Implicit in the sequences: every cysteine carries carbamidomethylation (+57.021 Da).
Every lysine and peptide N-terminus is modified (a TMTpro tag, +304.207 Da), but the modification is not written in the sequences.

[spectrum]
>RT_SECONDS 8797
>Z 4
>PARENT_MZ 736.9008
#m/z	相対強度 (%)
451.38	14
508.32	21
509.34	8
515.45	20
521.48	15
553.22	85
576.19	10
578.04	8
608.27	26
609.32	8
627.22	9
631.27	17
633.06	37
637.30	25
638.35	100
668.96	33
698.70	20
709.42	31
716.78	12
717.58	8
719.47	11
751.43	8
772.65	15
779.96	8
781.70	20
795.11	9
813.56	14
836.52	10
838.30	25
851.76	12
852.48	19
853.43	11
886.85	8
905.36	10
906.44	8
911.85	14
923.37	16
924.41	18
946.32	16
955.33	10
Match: QVEGKNPVTIFSLATNEM[+15.9949]WR
P(correct): 98%
Molecular formula: C119[13C]14H212N30[15N]4O38S | Calculated mass: 2943.5774 Da | Mass error: -1.1 ppm | Cleavages seen: 10 of 19 | Source protein: Single-stranded DNA-binding protein, mitochondrial (SSBP1, Q04837) | Location: 47-66 | Species: Homo sapiens
Fragment annotation: 508.32 y3 +M[+15.9949]WR; 637.30 y4 +E; 751.43 y5 +N; 852.48 y6 +T; 923.37 y7 +A; 576.19 b5(2+); 633.06 b6(2+) +N; 781.70 b9(2+) +PVT; 911.85 b11(2+) +IF; 955.33 b12(2+) +S; 838.30 b10(2+) or y19(3+); 509.34 y3 13C; 853.43 y6 13C

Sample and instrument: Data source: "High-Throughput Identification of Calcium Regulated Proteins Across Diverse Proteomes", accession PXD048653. Sample origin: Homo sapiens. Experimental condition: strain: HEK293T; material: cell lysate, soluble fraction after heating; treatment: thermal gradient 42-62 °C (PISA); fraction: 3. Proteins were proteolysed with trypsin. Acquisition: CID on Orbitrap Eclipse. Fragments were measured at unit resolution, so match them within 0.5 m/z.